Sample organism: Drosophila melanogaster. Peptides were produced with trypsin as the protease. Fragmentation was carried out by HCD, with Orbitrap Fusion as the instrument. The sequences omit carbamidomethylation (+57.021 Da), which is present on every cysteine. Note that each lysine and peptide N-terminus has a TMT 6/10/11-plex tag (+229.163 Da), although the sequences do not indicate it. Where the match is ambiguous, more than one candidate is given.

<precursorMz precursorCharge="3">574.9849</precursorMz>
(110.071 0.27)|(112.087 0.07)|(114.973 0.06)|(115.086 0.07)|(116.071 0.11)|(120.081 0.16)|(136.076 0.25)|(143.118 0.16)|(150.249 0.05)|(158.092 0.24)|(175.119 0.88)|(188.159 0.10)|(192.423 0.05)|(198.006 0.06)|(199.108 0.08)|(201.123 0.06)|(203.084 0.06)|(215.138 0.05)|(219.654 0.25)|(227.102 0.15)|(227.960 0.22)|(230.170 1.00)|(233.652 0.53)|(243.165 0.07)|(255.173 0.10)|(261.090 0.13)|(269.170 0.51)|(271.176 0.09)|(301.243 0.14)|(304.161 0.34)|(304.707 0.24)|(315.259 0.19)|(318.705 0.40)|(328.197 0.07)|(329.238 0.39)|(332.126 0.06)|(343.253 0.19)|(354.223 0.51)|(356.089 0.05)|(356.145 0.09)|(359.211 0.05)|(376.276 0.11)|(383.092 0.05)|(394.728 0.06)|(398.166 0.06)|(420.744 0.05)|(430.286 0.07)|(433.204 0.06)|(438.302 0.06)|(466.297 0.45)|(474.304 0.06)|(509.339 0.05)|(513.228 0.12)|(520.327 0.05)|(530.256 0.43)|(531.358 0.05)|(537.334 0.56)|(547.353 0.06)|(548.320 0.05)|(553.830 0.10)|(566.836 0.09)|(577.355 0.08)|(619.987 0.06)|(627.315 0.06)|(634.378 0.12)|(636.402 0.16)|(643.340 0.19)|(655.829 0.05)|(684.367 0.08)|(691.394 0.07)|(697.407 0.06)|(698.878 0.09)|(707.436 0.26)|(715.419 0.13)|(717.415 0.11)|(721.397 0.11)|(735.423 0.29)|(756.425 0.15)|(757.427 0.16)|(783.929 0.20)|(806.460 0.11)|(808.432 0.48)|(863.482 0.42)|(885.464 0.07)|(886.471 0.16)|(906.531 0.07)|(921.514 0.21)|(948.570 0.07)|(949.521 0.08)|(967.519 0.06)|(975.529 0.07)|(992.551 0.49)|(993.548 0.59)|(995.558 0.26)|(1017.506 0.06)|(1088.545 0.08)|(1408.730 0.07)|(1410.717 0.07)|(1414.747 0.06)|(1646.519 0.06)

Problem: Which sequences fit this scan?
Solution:
1. VHAVAMEILPEER 99%

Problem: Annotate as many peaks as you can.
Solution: 230.170 whole tag | 175.119 y1 | 537.334 b3 | 233.652 b2^2+ | 354.223 b5^2+ | 269.170 b3^2+ | 466.297 b2 | 530.256 y4 | 318.705 b4^2+ | 329.238 b1 | 304.161 y2 | 110.071 H immonium | 707.436 b5 | 158.092 y1-NH3 | 643.340 y5 | 636.402 b4 | 756.425 y6 | 227.102 int(PE) | 301.243 a1 | 261.090 int(ME) | 513.228 y4-NH3 | 356.145 int(PEE) | 199.108 int(PE-CO) | 112.087 R-NH3 immonium | 885.464 y7 | 967.519 b7 | 332.126 int(AME) | 438.302 a2 | 203.084 int(AM) | 433.204 y3 | 509.339 a3

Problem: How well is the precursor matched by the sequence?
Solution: Taking 574.9852 as the calculated m/z, the error equals -0.5 ppm.

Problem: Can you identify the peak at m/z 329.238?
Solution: What appears at m/z 329.238 is b1, namely the first residue (V), charge 1+.

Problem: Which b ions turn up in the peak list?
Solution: b1, b2, b3, b4, b5 and b7.